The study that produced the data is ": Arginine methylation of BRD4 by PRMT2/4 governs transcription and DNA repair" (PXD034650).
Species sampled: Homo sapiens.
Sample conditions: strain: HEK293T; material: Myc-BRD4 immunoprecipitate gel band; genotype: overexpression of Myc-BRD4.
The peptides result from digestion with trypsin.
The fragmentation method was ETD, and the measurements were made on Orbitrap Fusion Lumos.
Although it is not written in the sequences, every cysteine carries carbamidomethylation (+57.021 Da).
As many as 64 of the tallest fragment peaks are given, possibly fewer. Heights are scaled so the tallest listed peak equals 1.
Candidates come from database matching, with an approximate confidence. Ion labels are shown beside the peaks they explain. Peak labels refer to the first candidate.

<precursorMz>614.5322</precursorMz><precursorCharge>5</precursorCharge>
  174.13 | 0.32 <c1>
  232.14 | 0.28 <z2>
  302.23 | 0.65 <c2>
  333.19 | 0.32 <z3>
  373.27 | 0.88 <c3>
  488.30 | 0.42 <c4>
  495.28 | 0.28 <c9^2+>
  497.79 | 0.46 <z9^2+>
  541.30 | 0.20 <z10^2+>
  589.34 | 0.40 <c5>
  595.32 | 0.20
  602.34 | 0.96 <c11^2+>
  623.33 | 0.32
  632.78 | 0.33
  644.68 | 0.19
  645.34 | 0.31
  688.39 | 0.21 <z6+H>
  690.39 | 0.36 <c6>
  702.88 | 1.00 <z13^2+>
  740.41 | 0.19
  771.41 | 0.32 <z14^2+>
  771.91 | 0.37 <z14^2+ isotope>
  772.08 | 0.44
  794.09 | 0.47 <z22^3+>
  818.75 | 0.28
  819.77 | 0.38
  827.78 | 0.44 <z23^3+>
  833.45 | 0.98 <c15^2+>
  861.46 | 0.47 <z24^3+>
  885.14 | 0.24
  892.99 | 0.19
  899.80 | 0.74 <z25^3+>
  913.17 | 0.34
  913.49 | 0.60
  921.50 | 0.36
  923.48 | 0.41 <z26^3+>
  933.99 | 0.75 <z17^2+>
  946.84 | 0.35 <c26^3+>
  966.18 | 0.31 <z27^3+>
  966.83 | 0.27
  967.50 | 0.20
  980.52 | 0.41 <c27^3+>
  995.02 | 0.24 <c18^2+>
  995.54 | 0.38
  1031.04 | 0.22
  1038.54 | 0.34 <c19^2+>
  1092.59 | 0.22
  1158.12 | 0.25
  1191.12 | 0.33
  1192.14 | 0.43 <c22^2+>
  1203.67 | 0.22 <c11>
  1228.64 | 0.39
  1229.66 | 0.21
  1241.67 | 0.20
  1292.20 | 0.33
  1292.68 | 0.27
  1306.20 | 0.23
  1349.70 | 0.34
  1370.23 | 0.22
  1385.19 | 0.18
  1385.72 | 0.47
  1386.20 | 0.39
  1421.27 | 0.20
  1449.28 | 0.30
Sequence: RKADTTTPTTIDPIHEPPSLPPEPKTTK
ID confidence: confident
Modified residues: none
Monoisotopic mass: 3067.6190 Da
Cleavages seen: 16 of 27
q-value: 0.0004
Observed mass: 3067.625 Da